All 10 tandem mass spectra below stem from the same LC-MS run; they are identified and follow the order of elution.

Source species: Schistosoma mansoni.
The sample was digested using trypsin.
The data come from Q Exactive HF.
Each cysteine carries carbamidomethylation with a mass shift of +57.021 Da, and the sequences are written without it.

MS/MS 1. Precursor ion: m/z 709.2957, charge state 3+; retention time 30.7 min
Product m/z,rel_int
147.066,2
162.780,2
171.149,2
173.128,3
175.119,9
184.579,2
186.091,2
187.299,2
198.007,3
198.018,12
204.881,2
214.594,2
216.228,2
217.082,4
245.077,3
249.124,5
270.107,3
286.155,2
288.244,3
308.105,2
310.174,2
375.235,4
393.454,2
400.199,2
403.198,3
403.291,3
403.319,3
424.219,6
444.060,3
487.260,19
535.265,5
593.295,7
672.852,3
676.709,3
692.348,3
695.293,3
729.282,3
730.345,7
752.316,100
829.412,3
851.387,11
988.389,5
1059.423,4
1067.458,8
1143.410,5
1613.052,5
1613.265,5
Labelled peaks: 175.12 = y1 +R; 375.24 = y3 +SL; 535.27 = y4 +C; 695.29 = y5 +C; 752.32 = y6 +G; 851.39 = y7 +V; 1067.46 = y9 +DT; 988.39 = b9; 1059.42 = b10 +A; 217.08 = DT internal; 245.08 = DE internal
Rank 1: AGNEKDEDEADTVGCCSLR (highly likely, 90%)
Mods: only the fixed ones | Calculated monoisotopic mass: 2124.8688 Da | Matched intensity: 54% | Cleavages seen: 8 of 18 | Precursor neutral mass: 2124.865 Da | Stretches of unproven order: A1-E9, D11-T12, S17-L18

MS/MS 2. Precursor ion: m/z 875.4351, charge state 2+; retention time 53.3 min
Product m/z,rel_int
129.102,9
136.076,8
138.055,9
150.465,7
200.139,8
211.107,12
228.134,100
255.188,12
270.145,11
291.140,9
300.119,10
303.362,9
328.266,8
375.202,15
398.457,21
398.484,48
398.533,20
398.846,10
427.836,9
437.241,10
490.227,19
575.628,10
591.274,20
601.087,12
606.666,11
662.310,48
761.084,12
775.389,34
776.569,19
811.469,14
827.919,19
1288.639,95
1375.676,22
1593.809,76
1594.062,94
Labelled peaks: 490.23 = y6; 591.27 = y7 +T; 662.31 = y8 +A; 775.39 = y9 +I; 1288.64 = y14; 1375.68 = y15 +S; 228.13 = b2 +VQ; 375.20 = b3 +F; 129.10 = y1-H2O; 211.11 = b2-NH3; 200.14 = a2; 300.12 = SPD internal
Rank 1: VQFSPDSTLIATGGGDGK (highly likely, 90%)
Mods: none | Calculated monoisotopic mass: 1748.8581 Da | Matched intensity: 46% | Cleavages seen: 7 of 17 | Precursor neutral mass: 1748.856 Da | Stretches of unproven order: V1-Q2, P5-L9, G13-K18

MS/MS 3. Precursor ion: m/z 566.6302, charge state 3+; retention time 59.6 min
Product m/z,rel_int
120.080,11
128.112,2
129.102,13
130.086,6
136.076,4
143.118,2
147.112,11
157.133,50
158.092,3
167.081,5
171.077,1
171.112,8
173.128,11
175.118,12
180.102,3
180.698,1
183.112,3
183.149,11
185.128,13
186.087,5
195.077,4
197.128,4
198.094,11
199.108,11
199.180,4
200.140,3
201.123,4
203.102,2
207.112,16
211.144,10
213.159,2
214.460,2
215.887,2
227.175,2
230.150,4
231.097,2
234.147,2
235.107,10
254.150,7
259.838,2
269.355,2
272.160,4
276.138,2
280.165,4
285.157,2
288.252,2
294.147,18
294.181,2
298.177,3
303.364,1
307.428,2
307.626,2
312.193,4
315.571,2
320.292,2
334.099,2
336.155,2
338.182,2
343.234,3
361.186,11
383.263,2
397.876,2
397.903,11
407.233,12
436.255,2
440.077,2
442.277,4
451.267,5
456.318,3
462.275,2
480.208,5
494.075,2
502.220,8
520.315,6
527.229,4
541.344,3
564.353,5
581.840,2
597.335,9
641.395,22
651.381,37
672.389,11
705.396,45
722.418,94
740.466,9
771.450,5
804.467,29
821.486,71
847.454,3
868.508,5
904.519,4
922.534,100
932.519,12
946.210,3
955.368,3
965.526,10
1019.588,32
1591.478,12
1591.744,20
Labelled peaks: 147.11 = y1 +K; 294.15 = y2 +M(ox); 407.23 = y3 +I; 520.32 = y4 +L; 705.40 = y6 +GQ; 804.47 = y7 +V; 185.13 = b2 +AI; 272.16 = b3 +S; 129.10 = y1-H2O; 130.09 = y1-NH3; 230.15 = y2-CH4SO; 276.14 = y2-H2O; 343.23 = y3-CH4SO; 456.32 = y4-CH4SO; 641.40 = y6-CH4SO; 740.47 = y7-CH4SO; 254.15 = b3-H2O; 157.13 = a2; 285.16 = VGQ internal; 336.16 = SFT internal; 120.08 = imm. F
Rank 1: AISFTGSTEVGQLIM(ox)K (almost certain, 99%)
Mods: oxidation on M15 | Calculated monoisotopic mass: 1696.8706 Da | Matched intensity: 28% | Cleavages seen: 8 of 15 | Precursor neutral mass: 1696.869 Da | Stretches of unproven order: A1-I2, F4-E9, G11-Q12
Looks chimeric with: LPTVASIIYR (2+, m/z 566.84): 175.12 = y1; 211.14 = b2; 312.19 = b3; 338.18 = y2; 451.27 = y3; 564.35 = y4; 651.38 = y5; 722.42 = y6; 821.49 = y7; 922.53 = y8; 1019.59 = y9

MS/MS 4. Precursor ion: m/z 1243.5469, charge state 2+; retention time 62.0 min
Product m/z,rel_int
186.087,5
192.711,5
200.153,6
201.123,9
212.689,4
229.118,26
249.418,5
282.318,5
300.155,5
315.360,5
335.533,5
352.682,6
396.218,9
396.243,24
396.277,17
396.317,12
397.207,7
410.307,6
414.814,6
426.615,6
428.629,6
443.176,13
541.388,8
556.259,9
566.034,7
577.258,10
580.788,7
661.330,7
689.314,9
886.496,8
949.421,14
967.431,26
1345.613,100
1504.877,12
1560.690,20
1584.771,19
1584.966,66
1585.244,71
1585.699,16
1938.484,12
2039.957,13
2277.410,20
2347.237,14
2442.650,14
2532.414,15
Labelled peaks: 397.21 = y3 +YSK; 689.31 = y5 +YE; 1345.61 = y11; 1560.69 = y14 +SGA; 229.12 = b2 +DL; 300.16 = b3 +A; 577.26 = b5 +NY; 201.12 = a2; 443.18 = PSEE internal; 556.26 = PSEEL internal
Rank 1: DLANYGEYSGAPSEELTYEYSK (highly likely, 90%)
Mods: none | Calculated monoisotopic mass: 2485.0809 Da | Matched intensity: 30% | Cleavages seen: 7 of 21 | Precursor neutral mass: 2485.079 Da | Stretches of unproven order: D1-L2, N4-Y5, G6-Y8, S9-A11, P12-T17, Y18-E19, Y20-K22

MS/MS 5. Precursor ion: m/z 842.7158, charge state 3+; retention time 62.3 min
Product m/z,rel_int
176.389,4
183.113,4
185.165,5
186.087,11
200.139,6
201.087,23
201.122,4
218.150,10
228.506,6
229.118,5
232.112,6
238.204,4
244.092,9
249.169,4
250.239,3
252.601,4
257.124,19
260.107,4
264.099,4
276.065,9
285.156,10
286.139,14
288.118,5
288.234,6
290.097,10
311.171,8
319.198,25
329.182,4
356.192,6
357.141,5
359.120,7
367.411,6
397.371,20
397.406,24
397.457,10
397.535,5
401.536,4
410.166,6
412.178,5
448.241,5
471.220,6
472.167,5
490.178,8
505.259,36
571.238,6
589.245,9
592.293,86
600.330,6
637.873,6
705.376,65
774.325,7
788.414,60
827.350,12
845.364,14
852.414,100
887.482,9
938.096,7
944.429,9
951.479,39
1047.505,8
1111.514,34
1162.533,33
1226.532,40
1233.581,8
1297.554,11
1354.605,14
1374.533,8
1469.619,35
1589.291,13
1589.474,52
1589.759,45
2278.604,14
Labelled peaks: 218.15 = y2 +AK; 319.20 = y3 +T; 448.24 = y4 +E; 505.26 = y5 +G; 592.29 = y6 +S; 705.38 = y7 +L; 852.41 = y8 +M(ox); 951.48 = y9 +V; 1111.51 = y10 +C; 1226.53 = y11 +D; 1354.61 = y13 +GA; 1469.62 = y14 +D; 201.09 = b2 +AE; 288.12 = b3 +S; 490.18 = b5 +SD; 589.25 = b6 +V; 774.33 = b8 +AN; 845.36 = b9 +A; 944.43 = b10 +V; 200.14 = y2-H2O; 201.12 = y2-NH3; 788.41 = y8-CH4SO; 887.48 = y9-CH4SO; 1047.51 = y10-CH4SO; 1162.53 = y11-CH4SO; 1233.58 = y12-CH4SO; 357.14 = b4-H2O; 472.17 = b5-H2O; 571.24 = b6-H2O; 827.35 = b9-H2O; 186.09 = AN internal; 229.12 = LD internal; 232.11 = CV-CO internal; 244.09 = DGA internal; 257.12 = ANA internal; 260.11 = CV internal; 276.07 = DC internal; 285.16 = VAN internal; 286.14 = DVA internal; 290.10 = SSD internal; 356.19 = VANA internal; 359.12 = DGAD internal
Rank 1: AESSDVANAVLDGADCVM(ox)LSGETAK (almost certain, 99%)
Mods: oxidation on M18 | Calculated monoisotopic mass: 2525.1261 Da | Matched intensity: 73% | Cleavages seen: 19 of 24 | Precursor neutral mass: 2525.126 Da | Stretches of unproven order: A1-E2, S4-D5, A7-N8, G13-A14, A24-K25

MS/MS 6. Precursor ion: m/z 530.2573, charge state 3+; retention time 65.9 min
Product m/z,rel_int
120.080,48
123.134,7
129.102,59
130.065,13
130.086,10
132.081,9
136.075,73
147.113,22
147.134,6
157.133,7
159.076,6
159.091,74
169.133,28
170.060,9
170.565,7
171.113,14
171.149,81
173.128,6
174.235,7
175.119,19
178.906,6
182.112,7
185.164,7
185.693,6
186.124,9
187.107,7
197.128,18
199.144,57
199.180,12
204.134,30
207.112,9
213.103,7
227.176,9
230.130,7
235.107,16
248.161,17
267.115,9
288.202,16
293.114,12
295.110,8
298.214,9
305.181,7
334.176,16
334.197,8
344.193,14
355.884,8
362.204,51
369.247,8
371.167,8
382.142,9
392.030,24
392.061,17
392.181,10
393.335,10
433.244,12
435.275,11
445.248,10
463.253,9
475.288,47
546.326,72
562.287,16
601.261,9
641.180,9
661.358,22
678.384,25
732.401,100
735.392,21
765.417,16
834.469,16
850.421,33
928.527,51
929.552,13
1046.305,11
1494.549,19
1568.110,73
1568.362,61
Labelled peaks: 147.11 = y1 +K; 248.16 = y2 +T; 678.38 = y6; 765.42 = y7 +S; 295.11 = b2 +M(ox)F; 382.14 = b3 +S; 129.10 = y1-H2O; 130.09 = y1-NH3; 661.36 = y6-NH3; 267.12 = a2; 120.08 = imm. F
Rank 1: M(ox)FSAEEISSMVLTK (highly likely, 90%)
Mods: oxidation on M1 | Calculated monoisotopic mass: 1587.7524 Da | Matched intensity: 15% | Cleavages seen: 6 of 13 | Precursor neutral mass: 1587.750 Da | Stretches of unproven order: M1-F2, A4-I7, S9-L12
Looks chimeric with: VVVAYEPVWAIGTGK (3+, m/z 530.29): 199.14 = b2; 204.13 = y2; 298.21 = b3; 305.18 = y3; 362.20 = y4; 369.25 = b4; 475.29 = y5; 546.33 = y6; 732.40 = y7; 928.53 = y9

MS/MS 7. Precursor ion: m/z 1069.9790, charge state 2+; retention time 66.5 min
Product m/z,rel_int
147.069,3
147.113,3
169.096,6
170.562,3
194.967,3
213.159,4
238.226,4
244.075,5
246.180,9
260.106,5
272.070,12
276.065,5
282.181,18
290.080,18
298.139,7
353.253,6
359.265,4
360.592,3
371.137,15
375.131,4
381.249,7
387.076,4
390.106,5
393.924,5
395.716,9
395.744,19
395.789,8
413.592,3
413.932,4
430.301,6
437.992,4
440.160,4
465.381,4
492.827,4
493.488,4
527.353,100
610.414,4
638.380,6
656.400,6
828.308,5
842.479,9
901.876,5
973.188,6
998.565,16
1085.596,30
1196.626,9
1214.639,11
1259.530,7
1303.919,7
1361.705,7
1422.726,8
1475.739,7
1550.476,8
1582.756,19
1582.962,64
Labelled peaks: 147.11 = y1 +K; 246.18 = y2 +V; 359.27 = y3 +L; 430.30 = y4 +A; 527.35 = y5 +P; 656.40 = y6 +E; 842.48 = y7 +W; 998.57 = y9 +GV; 1085.60 = y10 +S; 1214.64 = y11 +E; 1361.71 = y12 +F; 1475.74 = y13 +N; 290.08 = b2 +EC; 638.38 = y6-H2O; 1196.63 = y11-H2O; 272.07 = b2-H2O; 371.14 = b3-H2O; 169.10 = PA internal; 213.16 = LV internal; 260.11 = CV internal; 276.07 = CD internal; 282.18 = PAL internal; 298.14 = EPA internal; 375.13 = VCD internal; 381.25 = PALV internal; 390.11 = CDN internal
Rank 1: ECVCDNFESGVWEPALVK (almost certain, 99%)
Mods: only the fixed ones | Calculated monoisotopic mass: 2137.9449 Da | Matched intensity: 58% | Cleavages seen: 13 of 17 | Precursor neutral mass: 2137.943 Da | Stretches of unproven order: E1-C2, V3-D5, G10-V11

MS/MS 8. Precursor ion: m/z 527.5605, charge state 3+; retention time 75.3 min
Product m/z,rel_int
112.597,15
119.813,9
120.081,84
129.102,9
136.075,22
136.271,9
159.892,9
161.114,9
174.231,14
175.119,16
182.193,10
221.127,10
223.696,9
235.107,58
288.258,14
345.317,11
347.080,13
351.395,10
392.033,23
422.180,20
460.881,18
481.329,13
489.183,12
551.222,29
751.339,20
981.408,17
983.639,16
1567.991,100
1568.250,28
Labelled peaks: 175.12 = y1 +R; 422.18 = y3 +SC; 551.22 = y4 +E; 751.34 = y6 +SL; 235.11 = a2; 120.08 = imm. F
Rank 1: DFTFDGFSLESCR (highly likely, 90%)
Mods: only the fixed ones | Calculated monoisotopic mass: 1579.6613 Da | Matched intensity: 36% | Cleavages seen: 4 of 12 | Precursor neutral mass: 1579.660 Da | Stretches of unproven order: D1-F7, S8-L9, S11-C12

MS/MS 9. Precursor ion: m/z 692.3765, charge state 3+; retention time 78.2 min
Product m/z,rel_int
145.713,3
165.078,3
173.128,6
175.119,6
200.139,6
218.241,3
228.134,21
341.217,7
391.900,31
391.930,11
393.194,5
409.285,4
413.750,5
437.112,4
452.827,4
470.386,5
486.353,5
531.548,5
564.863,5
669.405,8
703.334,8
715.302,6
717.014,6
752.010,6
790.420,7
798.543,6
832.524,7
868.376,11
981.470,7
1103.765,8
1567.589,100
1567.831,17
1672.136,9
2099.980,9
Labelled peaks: 175.12 = y1 +R; 868.38 = y7; 981.47 = y8 +L; 228.13 = b2 +IN; 341.22 = b3 +L; 832.52 = b8; 703.33 = y6-CH4SO; 200.14 = a2
Rank 1: INLIAPPLYVLTTQTM(ox)DR (highly likely, 90%)
Mods: oxidation on M16 | Calculated monoisotopic mass: 2074.1133 Da | Matched intensity: 21% | Cleavages seen: 6 of 17 | Precursor neutral mass: 2074.108 Da | Stretches of unproven order: I1-N2, I4-L8, Y9-V10, T12-D17

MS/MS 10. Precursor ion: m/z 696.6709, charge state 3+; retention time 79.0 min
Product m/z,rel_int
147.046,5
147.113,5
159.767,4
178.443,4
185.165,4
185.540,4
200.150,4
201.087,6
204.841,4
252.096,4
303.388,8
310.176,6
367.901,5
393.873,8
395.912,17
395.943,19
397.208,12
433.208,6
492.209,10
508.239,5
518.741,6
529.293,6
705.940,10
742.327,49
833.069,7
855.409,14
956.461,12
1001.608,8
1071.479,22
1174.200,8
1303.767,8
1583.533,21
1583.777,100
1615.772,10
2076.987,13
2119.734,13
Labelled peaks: 147.11 = y1 +K; 310.18 = y2 +Y; 397.21 = y3 +S; 742.33 = y6 +SEE; 855.41 = y7 +L; 956.46 = y8 +T; 1071.48 = y9 +D; 433.21 = b4; 508.24 = y4-H2O
Rank 1: VAFDSAIAELDTLSEESYK (highly likely, 90%)
Mods: none | Calculated monoisotopic mass: 2086.9946 Da | Matched intensity: 29% | Cleavages seen: 8 of 18 | Precursor neutral mass: 2086.991 Da | Stretches of unproven order: V1-D4, S5-L10, S14-E16